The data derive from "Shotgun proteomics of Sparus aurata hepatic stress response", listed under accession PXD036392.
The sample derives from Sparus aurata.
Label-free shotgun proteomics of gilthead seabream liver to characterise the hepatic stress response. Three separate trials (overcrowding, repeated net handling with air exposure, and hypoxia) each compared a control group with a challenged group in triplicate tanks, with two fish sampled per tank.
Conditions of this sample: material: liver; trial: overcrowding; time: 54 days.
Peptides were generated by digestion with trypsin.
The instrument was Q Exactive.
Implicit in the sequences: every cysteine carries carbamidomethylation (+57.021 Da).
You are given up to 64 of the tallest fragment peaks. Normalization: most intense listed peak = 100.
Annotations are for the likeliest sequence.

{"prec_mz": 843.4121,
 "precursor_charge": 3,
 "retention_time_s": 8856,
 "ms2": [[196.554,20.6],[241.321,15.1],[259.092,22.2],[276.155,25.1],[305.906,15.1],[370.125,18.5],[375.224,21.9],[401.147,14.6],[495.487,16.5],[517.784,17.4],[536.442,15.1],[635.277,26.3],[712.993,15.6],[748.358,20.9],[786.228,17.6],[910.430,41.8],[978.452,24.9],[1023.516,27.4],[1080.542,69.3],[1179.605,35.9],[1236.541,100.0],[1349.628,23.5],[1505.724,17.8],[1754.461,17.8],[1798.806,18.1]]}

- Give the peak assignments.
  y2 at 276.155; y3 at 375.224; y7 at 910.430; y8 at 1023.516; y9 at 1080.542; y10 at 1179.605; b5 at 635.277; b6 at 748.358; b8 at 978.452; b10 at 1236.541; b11 at 1349.628; b13 at 1505.724; internal EE at 259.092

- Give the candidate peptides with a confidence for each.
  * FRSEDITEEELVGLMEQFVEK, probability 99%